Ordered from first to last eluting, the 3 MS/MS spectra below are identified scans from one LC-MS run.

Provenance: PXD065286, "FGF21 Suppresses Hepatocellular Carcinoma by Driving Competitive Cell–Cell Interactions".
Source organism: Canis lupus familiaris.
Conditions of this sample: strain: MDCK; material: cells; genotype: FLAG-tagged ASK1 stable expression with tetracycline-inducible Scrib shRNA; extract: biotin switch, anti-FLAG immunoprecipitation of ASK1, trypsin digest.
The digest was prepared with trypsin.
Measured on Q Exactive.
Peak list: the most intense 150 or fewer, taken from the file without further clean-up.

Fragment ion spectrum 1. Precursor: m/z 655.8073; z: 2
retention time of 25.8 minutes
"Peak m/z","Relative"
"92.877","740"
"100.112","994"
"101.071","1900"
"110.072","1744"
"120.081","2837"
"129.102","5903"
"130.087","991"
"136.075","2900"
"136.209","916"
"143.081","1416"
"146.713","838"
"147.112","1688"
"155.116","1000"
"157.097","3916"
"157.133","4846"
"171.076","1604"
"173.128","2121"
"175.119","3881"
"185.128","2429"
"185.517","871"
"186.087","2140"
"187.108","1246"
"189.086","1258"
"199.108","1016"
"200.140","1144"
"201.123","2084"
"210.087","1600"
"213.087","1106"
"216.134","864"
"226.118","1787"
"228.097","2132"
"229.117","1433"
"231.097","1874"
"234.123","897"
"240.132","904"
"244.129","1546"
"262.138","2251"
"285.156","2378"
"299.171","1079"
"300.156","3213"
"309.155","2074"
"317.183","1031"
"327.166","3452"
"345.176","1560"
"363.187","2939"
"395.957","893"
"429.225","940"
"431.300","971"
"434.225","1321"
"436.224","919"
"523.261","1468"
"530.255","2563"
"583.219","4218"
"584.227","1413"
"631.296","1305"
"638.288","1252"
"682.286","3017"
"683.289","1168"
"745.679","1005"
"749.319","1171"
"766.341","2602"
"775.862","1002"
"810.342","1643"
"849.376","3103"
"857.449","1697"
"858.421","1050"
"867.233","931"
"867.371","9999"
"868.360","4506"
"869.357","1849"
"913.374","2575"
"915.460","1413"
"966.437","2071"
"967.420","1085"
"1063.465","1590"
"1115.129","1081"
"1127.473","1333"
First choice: VGSTVGQVC[+45.9877]ATDK, probability 90%
Ions assigned: 101.071 -> imm(Q), 129.102 -> a2, 130.087 -> y1-NH3, 147.112 -> y1, 157.097 -> b2, 216.134 -> a3, 226.118 -> b3-H2O, 244.129 -> b3, 262.138 -> y2, 285.156 -> int(VGQ), 317.183 -> a4, 327.166 -> b4-H2O, 345.176 -> b4, 363.187 -> y3, 434.225 -> y4, 583.219 -> y5, 584.227 -> y5 M+1, 682.286 -> y6, 683.289 -> y6 M+1, 810.342 -> y7, 867.371 -> y8, 966.437 -> y9

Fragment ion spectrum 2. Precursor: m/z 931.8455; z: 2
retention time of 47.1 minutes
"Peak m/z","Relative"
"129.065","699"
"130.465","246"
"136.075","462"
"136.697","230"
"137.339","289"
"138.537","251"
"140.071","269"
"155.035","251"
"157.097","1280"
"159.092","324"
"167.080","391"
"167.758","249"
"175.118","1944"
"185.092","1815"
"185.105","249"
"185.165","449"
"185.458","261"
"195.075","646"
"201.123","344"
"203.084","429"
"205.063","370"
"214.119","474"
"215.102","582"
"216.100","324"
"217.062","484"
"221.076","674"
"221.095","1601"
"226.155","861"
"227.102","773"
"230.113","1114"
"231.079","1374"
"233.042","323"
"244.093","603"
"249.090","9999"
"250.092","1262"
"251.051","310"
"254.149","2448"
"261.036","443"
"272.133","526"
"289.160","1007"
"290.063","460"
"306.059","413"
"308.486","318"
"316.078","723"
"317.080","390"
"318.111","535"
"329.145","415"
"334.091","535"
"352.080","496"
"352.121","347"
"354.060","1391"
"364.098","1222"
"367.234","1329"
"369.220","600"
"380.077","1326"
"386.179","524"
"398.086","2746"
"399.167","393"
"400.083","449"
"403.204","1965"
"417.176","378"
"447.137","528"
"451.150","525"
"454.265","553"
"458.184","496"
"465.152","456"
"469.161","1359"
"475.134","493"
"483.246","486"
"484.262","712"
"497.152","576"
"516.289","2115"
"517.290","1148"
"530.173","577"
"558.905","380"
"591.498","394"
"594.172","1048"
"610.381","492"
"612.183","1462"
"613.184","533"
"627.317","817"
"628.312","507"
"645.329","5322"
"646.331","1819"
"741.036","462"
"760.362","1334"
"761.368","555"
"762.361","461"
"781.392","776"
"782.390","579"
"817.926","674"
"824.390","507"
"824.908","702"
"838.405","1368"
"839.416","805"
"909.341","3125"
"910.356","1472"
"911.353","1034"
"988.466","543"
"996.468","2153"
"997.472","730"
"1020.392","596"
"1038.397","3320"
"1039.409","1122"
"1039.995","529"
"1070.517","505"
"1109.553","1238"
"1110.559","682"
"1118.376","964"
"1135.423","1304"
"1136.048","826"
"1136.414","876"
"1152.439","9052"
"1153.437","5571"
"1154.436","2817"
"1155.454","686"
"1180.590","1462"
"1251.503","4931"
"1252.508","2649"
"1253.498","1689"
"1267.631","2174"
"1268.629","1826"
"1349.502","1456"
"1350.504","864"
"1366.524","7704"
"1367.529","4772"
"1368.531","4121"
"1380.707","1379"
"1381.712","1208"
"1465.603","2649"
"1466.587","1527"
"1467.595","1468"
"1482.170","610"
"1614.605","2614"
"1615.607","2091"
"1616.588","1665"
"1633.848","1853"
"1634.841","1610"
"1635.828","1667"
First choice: M[+15.9949]TC[+45.9877]VDVNEC[+45.9877]DELNNR, probability 90%
Ions assigned: 175.118 -> y1, 185.092 -> b2-CH4SO, 214.119 -> int(VN), 215.102 -> int(VD), 221.095 -> a2, 231.079 -> b2-H2O, 233.042 -> int(TC[+45.9877]-H2O), 244.093 -> int(NE), 249.090 -> b2, 250.092 -> b2 M+1, 251.051 -> int(TC[+45.9877]), 272.133 -> y2-NH3, 289.160 -> y2, 329.145 -> int(DVN), 364.098 -> int(C[+45.9877]VD), 380.077 -> b3-H2O, 386.179 -> y3-NH3, 398.086 -> b3, 403.204 -> y3, 458.184 -> int(DVNE), 469.161 -> a4, 497.152 -> b4, 516.289 -> y4, 517.290 -> y4 M+1, 594.172 -> b5-H2O, 612.183 -> b5, 613.184 -> b5 M+1, 627.317 -> y5-H2O, 628.312 -> y5-NH3, 645.329 -> y5, 646.331 -> y5 M+1, 760.362 -> y6, 761.368 -> y6 M+1, 909.341 -> y7, 1020.392 -> y8-H2O, 1038.397 -> y8, 1039.409 -> y8 M+1, 1135.423 -> y9-NH3, 1152.439 -> y9, 1153.437 -> y9 M+1, 1154.436 -> y9 M+2, 1251.503 -> y10, 1252.508 -> y10 M+1, 1349.502 -> y11-NH3, 1350.504 -> y11-NH3 M+1, 1366.524 -> y11, 1367.529 -> y11 M+1, 1368.531 -> y11 M+2, 1465.603 -> y12, 1614.605 -> y13, 1615.607 -> y13 M+1

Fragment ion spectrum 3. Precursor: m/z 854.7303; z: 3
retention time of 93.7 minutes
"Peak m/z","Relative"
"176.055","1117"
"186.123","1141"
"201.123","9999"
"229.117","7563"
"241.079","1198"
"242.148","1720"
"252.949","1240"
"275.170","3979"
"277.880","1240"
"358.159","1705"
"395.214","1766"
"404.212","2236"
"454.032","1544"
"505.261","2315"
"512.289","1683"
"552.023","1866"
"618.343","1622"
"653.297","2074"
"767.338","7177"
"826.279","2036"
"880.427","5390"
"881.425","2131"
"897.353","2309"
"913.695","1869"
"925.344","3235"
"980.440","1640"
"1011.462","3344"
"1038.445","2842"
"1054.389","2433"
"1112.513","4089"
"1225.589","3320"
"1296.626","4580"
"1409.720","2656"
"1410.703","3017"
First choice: VEEEDDAEHVLALTMLC[+45.9877]LTEGAK, probability 90%
Ions assigned: 201.123 -> a2, 229.117 -> b2, 275.170 -> y3, 358.159 -> b3, 404.212 -> y4, 505.261 -> y5, 618.343 -> y6, 767.338 -> y7, 880.427 -> y8, 881.425 -> y8 M+1, 1011.462 -> y9, 1054.389 -> b9, 1112.513 -> y10, 1225.589 -> y11, 1296.626 -> y12, 1409.720 -> y13